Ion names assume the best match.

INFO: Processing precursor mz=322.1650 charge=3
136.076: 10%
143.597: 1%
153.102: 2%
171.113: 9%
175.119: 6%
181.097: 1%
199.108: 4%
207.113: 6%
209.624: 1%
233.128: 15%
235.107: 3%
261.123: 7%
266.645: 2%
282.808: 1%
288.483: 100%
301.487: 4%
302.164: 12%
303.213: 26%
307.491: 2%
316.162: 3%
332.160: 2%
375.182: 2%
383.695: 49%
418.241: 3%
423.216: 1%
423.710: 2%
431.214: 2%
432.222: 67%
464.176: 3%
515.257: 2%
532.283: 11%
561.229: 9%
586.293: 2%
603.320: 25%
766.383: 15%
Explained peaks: 136.08 is immonium Y; 143.60 is y2-NH3++; 171.11 is a2; 175.12 is y1; 181.10 is b2-H2O; 199.11 is b2; 207.11 is internal-YA-CO; 209.62 is y3++; 233.13 is internal-PY-CO; 235.11 is internal-YA; 261.12 is internal-PY; 266.65 is y4++; 288.48 is y7+++; 302.16 is y5++; 303.21 is y2; 316.16 is precursor-H2O+++; 332.16 is internal-PYA; 375.18 is y6-NH3++; 383.70 is y6++; 418.24 is y3; 423.22 is y7-H2O++; 423.71 is y7-NH3++; 432.22 is y7++; 464.18 is internal-YAND; 515.26 is y4-NH3; 532.28 is y4; 561.23 is internal-PYAND; 586.29 is y5-NH3; 603.32 is y5; 766.38 is y6
Sequence: TPYANDKR
Posterior probability: 99%
Alternative assignments: none
Modified residues: none | Molecular formula: C41H65N13O14 | Precursor error: -4.4 ppm | Protein match: Advillin (AVIL, O75366) | Position in protein: 599-606

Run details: The sample comes from Homo sapiens. Digest: trypsin. Fragmentation method: HCD.